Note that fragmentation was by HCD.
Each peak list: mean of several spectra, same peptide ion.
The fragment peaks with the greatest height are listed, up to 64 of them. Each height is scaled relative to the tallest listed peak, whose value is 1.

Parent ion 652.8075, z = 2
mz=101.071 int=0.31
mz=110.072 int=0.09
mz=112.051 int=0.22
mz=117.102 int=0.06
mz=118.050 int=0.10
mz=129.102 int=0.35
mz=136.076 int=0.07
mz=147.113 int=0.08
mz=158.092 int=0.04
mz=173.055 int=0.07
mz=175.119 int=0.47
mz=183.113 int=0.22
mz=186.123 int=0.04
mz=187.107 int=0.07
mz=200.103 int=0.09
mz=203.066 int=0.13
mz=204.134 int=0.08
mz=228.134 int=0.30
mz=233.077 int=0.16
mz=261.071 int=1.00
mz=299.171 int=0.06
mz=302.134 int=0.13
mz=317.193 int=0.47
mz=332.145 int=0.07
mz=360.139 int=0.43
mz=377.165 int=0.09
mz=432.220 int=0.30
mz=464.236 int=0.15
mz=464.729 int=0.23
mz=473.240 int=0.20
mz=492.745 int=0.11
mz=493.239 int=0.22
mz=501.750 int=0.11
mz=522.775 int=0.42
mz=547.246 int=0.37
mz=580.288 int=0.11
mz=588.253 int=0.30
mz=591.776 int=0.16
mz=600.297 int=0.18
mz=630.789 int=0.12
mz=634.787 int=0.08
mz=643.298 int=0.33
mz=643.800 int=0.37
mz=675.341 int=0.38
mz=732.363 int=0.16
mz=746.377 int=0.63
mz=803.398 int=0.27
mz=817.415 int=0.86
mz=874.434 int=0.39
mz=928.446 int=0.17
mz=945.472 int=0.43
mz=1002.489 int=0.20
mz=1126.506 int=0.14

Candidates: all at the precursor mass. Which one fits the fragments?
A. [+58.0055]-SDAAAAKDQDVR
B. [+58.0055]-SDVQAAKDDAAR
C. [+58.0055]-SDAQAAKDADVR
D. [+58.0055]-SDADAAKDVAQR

Answer: B

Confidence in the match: 99%
Fragment matches:
- Imm-Q, 101.071
- a1, 118.050
- y1-NH3, 158.092
- y1, 175.119
- int. QA, 200.103
- int. VQ, 228.134
- a2, 233.077
- b2, 261.071
- int. VQA, 299.171
- y3, 317.193
- a3, 332.145
- b3, 360.139
- y4, 432.220
- y9-H2O²⁺, 464.236
- y9-NH3²⁺, 464.729
- y9²⁺, 473.240
- y10²⁺, 522.775
- y5, 547.246
- y11²⁺, 580.288
- prec-H2O²⁺, 643.800
- y6, 675.341
- y7, 746.377
- y8, 817.415
- y9-NH3, 928.446
- y9, 945.472